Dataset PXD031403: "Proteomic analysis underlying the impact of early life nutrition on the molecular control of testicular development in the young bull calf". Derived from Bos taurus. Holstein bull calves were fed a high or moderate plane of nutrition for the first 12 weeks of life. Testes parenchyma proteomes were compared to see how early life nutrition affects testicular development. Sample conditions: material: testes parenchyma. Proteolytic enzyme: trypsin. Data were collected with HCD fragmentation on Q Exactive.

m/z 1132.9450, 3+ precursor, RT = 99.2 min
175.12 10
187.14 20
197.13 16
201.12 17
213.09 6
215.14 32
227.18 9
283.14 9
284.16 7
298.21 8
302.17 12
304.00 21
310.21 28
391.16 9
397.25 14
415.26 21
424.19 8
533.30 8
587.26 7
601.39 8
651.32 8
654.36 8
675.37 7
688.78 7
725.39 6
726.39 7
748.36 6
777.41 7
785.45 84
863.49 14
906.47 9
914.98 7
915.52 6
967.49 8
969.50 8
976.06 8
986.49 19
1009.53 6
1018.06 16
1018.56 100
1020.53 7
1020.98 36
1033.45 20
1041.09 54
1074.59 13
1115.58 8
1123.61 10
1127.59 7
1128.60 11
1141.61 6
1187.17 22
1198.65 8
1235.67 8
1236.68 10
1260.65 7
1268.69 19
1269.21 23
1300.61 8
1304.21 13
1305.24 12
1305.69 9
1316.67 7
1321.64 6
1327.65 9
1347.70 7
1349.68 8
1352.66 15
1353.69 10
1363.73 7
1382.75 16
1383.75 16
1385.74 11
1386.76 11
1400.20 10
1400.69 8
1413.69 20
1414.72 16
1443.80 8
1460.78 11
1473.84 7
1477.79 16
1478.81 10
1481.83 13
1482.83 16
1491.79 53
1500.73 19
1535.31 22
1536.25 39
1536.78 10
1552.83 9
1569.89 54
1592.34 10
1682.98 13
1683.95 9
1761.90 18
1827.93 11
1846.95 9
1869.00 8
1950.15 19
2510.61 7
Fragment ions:
187.14 y3 2+
197.13 b2-H2O
215.14 b2
283.14 int PNA
284.16 int TIS-H2O
302.17 int TIS
310.21 b3-H2O
397.25 b4-H2O
415.26 b4
601.39 y5
785.45 y14 2+
863.49 y7
1187.17 y23 2+
1268.69 y24 2+
1304.21 y25 2+
1385.74 y26 2+
1491.79 y28 2+
1535.31 y29 2+
1569.89 y14
1682.98 y15
1827.93 b18
1950.15 y18
Peptide: LTISPDYAYGATGHPGIIPPNATLIFDVELLK
Estimated probability: 90%
Modifications: none | Molecular formula: C159H246N36O46 | Monoisotopic mass: 3395.8017 Da | Precursor mass error: +3.4 ppm | Explained intensity: 34% | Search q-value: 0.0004 | Residues whose order the peaks leave open: L1-T2, P5-D6, G10-H14, P15-I17, P19-I25, F26-D27, V28-E29, L30-K32